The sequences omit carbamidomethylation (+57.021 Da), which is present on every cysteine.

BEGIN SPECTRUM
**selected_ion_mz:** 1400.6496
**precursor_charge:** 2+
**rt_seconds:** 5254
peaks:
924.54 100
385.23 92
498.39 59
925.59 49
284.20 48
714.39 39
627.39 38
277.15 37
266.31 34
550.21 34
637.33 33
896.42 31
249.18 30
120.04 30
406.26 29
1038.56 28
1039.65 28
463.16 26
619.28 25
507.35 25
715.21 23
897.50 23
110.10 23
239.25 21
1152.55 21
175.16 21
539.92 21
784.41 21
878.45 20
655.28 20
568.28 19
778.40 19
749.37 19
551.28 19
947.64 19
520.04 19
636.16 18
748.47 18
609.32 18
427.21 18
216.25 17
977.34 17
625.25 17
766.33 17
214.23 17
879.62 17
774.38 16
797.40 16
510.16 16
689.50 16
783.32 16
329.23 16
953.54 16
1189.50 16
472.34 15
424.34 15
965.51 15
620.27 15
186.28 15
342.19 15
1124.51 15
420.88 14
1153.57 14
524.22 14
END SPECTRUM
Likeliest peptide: EFFGSSQLSQFM(+15.99)DQNNPLSEITHK (confidence 99%)
Chemical formula: C122H182N32O42S
Error: +1.3 ppm
Matched intensity: 58%
Cleavages seen: 14 of 23
Peak identities: {"924.54": "y8", "385.23": "y3", "498.39": "y4", "925.59": "y8 M+1", "284.20": "y2", "714.39": "y6", "627.39": "y5", "277.15": "b2", "550.21": "b5-H2O", "637.33": "b6-H2O", "896.42": "b8", "249.18": "a2", "120.04": "immonium F", "406.26": "b3-H2O", "1038.56": "y9", "463.16": "b4-H2O", "715.21": "y6 M+1", "110.10": "immonium H", "1152.55": "y10", "878.45": "b8-H2O", "655.28": "b6", "568.28": "b5", "609.32": "y5-H2O", "766.33": "b7-NH3", "783.32": "b7", "424.34": "b3", "965.51": "b9-H2O", "1153.57": "y10 M+1"}

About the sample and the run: Organism: Salmonella phage SPN3US. Sample conditions: material: cells; medium: M9CA medium with glucose. Proteolysis was carried out with trypsin. Run on Orbitrap Fusion Lumos. Low-resolution MS/MS; allow 0.5 m/z on fragment masses.